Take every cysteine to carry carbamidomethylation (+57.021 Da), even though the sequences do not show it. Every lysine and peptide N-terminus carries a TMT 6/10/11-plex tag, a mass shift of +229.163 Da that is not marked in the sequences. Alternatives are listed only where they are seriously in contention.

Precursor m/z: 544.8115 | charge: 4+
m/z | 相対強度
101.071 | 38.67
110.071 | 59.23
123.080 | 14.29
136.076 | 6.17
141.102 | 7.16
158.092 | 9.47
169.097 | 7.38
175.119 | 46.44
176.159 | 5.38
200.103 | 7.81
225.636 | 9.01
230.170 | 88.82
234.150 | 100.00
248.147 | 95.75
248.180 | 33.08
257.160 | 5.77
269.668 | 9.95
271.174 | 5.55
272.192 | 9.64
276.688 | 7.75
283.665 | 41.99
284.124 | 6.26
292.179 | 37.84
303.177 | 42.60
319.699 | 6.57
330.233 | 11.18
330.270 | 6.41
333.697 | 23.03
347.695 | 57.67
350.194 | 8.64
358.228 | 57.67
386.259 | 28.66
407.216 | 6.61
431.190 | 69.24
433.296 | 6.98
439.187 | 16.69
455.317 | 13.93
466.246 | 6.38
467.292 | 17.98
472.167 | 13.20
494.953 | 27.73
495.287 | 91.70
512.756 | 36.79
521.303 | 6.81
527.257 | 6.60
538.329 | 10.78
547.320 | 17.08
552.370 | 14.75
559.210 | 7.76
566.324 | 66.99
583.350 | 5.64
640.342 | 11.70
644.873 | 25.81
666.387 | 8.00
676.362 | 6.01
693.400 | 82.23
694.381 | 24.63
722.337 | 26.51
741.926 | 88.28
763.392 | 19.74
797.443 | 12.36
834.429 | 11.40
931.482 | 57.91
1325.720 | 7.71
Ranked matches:
1. QHAQPPKPASESSVVR: firm, 99%
Formula: C89[13C]8H160N26[15N]2O28; Monoisotopic mass: 2175.2166 Da; Backbone bonds with an ion: 12 of 15; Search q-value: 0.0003; Precursor neutral mass: 2175.217 Da
Annotated peaks: [(248.147, "b_2(2+)"), (495.287, "b_2"), (230.170, "tag ion"), (741.926, "y_12(2+)"), (693.400, "y_11(2+)"), (566.324, "b_3"), (110.071, "immonium H"), (931.482, "y_9"), (347.695, "b_4(2+)"), (358.228, "b_1"), (175.119, "y_1"), (283.665, "b_3(2+)"), (101.071, "immonium Q"), (494.953, "y_12(3+)"), (644.873, "y_10(2+)"), (694.381, "b_4"), (763.392, "y_7"), (467.292, "a_2"), (547.320, "y_5"), (552.370, "int. PPK"), (455.317, "int. PK"), (797.443, "y_13-NH3(2+)"), (834.429, "y_8"), (330.233, "a_1"), (538.329, "a_3"), (158.092, "y_1-NH3"), (666.387, "a_4"), (200.103, "int. AQ"), (169.097, "int. PA"), (141.102, "int. PA-CO"), (466.246, "y_9(2+)"), (676.362, "y_6"), (257.160, "y_2-NH3")]

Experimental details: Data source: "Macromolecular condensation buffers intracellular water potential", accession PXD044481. Taxonomy: Mus musculus. Digest: trypsin. Fragmentation: HCD; instrument: Q Exactive.